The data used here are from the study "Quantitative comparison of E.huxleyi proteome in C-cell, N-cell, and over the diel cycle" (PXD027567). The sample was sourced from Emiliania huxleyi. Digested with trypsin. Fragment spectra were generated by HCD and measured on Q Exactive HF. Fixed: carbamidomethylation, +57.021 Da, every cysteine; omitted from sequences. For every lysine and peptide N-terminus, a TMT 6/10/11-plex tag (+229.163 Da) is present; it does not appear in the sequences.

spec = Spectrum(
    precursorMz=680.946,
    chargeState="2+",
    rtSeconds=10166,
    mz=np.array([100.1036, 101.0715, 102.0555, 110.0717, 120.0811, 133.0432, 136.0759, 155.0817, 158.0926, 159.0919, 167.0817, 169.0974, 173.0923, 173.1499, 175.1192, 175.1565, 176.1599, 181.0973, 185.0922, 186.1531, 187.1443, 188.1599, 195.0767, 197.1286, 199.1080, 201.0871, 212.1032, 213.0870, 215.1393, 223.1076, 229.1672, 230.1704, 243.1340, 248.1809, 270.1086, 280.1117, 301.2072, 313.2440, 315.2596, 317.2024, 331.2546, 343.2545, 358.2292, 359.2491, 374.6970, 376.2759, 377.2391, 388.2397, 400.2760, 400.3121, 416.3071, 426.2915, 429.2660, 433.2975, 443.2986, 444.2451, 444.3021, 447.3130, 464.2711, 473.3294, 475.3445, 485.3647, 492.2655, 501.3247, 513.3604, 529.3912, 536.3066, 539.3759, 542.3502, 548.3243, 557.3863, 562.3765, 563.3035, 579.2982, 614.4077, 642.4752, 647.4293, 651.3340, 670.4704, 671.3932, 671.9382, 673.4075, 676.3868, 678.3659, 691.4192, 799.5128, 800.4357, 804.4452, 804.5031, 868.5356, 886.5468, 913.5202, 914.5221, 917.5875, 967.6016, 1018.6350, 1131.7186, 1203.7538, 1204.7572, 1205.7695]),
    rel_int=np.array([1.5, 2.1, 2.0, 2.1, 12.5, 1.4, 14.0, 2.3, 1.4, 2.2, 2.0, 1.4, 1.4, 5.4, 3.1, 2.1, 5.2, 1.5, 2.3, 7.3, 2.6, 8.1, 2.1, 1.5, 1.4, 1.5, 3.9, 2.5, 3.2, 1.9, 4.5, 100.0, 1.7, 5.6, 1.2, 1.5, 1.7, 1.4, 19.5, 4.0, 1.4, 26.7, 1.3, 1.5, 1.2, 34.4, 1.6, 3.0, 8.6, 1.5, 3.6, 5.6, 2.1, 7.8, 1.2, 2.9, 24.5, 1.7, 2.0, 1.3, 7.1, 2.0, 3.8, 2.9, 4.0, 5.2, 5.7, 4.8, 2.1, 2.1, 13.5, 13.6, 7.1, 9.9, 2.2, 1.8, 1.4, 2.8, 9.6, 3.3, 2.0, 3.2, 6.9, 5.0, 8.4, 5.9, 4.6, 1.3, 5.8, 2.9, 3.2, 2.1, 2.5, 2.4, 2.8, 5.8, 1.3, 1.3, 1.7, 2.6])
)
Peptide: LTIIESVK (99%)
Mods: only the fixed ones | Formula: C57[13C]8H115N11[15N]2O17 | Theoretical neutral mass: 1359.8743 Da | Share of listed intensity explained: 57% | Bond coverage: 7 of 7 | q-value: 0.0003 | Measured neutral mass: 1359.877 Da | Residues the ladder does not order: none
Matched peaks:
| m/z | ion |
|---|---|
| 102.06 | immonium E |
| 230.17 | cleaved tag |
| 315.26 | a1 |
| 343.25 | b1 |
| 359.25 | y1-NH3 |
| 376.28 | y1 |
| 416.31 | a2 |
| 426.29 | b2-H2O |
| 444.30 | b2 |
| 475.34 | y2 |
| 529.39 | a3 |
| 539.38 | b3-H2O |
| 557.39 | b3 |
| 562.38 | y3 |
| 642.48 | a4 |
| 670.47 | b4 |
| 671.94 | precursor-H2O^2 |
| 673.41 | y4-H2O |
| 691.42 | y4 |
| 799.51 | b5 |
| 804.50 | y5 |
| 868.54 | b6-H2O |
| 886.55 | b6 |
| 917.59 | y6 |
| 967.60 | b7-H2O |
| 1018.64 | y7 |